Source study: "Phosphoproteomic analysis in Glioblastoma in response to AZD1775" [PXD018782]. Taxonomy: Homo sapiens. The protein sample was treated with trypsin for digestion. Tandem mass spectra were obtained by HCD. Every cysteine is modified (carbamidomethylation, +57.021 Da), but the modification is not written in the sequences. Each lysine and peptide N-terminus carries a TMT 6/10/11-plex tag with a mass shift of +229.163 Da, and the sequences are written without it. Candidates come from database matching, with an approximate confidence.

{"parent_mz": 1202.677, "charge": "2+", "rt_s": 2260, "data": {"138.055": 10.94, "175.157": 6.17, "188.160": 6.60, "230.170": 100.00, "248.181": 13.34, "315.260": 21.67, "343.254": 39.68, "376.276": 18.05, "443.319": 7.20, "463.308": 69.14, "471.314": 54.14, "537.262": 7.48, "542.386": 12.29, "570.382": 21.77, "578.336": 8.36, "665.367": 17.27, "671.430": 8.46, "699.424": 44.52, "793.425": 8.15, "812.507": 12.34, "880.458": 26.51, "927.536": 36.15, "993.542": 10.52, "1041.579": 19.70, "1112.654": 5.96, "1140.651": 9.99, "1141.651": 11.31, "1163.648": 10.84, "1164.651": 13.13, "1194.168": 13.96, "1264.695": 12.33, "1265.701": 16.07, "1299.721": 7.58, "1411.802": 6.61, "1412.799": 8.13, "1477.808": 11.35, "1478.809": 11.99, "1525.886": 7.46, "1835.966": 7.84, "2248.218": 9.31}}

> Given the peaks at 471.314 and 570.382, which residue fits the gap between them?
The spacing comes out at 99.068. That corresponds to valine (V), residue mass 99.068.

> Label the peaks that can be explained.
230.170 is tag ion; 315.260 is a1; 343.254 is b1; 376.276 is y1; 443.319 is a2; 463.308 is y2; 471.314 is b2; 542.386 is a3; 570.382 is b3; 578.336 is y3; 665.367 is y4; 671.430 is a4; 699.424 is b4; 793.425 is y5; 812.507 is b5; 880.458 is y6; 927.536 is b6; 993.542 is y7; 1041.579 is b7; 1112.654 is a8; 1140.651 is b8; 1141.651 is b8 M+1; 1163.648 is y9; 1164.651 is y9 M+1; 1194.168 is p-NH3++; 1264.695 is y10; 1265.701 is y10 M+1; 1411.802 is b11; 1412.799 is b11 M+1; 1477.808 is y12; 1478.809 is y12 M+1

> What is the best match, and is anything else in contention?
LQVELDNVTGLLSQSDSK
Certainty: very strong